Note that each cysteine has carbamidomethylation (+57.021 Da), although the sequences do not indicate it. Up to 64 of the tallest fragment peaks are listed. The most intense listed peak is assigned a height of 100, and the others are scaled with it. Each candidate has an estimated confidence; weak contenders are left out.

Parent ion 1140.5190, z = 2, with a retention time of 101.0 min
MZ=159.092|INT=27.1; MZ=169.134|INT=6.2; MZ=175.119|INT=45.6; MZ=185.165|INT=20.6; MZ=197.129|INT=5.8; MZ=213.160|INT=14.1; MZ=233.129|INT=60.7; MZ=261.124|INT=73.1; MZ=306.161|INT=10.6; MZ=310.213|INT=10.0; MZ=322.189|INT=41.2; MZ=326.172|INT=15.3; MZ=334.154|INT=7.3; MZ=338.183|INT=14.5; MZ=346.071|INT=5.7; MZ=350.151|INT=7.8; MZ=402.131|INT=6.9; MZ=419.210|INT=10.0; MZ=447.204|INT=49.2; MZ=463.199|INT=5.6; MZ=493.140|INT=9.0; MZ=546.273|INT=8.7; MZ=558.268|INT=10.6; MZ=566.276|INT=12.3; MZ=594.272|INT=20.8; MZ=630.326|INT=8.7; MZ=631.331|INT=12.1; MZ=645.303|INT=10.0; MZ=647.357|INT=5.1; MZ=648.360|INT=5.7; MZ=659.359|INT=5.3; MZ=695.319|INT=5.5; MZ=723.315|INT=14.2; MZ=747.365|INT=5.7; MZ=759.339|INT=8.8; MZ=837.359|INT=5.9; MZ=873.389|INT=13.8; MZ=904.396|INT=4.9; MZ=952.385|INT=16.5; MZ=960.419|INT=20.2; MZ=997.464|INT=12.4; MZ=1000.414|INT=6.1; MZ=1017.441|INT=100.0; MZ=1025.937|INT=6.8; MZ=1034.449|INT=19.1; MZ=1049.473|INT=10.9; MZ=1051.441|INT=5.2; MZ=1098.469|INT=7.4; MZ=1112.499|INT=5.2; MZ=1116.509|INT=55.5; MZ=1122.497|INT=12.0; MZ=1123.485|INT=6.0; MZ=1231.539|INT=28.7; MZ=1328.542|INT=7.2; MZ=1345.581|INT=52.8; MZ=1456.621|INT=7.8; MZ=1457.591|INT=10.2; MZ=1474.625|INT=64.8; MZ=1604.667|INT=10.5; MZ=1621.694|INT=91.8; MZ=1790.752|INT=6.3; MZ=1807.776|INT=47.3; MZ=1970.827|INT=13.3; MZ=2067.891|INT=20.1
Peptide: VLPYWFENDVGSNNSGYYR (confidence 0.99)
Mods: none
Share of listed intensity explained: 81%
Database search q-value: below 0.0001
Neutral mass: 2279.023 Da
Peak identities:
Imm-W: 159.092
y1: 175.119
a2: 185.165
b2: 213.160
internal PY-CO: 233.129
internal PY: 261.124
internal WF-CO: 306.161
b3: 310.213
internal WF: 334.154
y2: 338.183
internal YW: 350.151
internal PYW: 447.204
internal WFE: 463.199
y4: 558.268
internal PYWF: 594.272
y5: 645.303
b5: 659.359
internal PYWFE: 723.315
y6: 759.339
internal PYWFEN: 837.359
y7: 873.389
y15++: 904.396
y8: 960.419
y9-NH3: 1000.414
y9: 1017.441
y17-NH3++: 1025.937
y17++: 1034.449
y10: 1116.509
y11: 1231.539
y12-NH3: 1328.542
y12: 1345.581
y13-H2O: 1456.621
y13-NH3: 1457.591
y13: 1474.625
y14-NH3: 1604.667
y14: 1621.694
y15-NH3: 1790.752
y15: 1807.776
y16: 1970.827
y17: 2067.891

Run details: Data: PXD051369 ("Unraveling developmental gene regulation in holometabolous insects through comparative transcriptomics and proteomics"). Sample origin: Bombyx mori. Conditions of this sample: material: whole animal; time: pupa, day 3 post-pupation; stage: pupa. Digested with trypsin. MS instrument: Orbitrap Exploris 480 | fragmentation: HCD.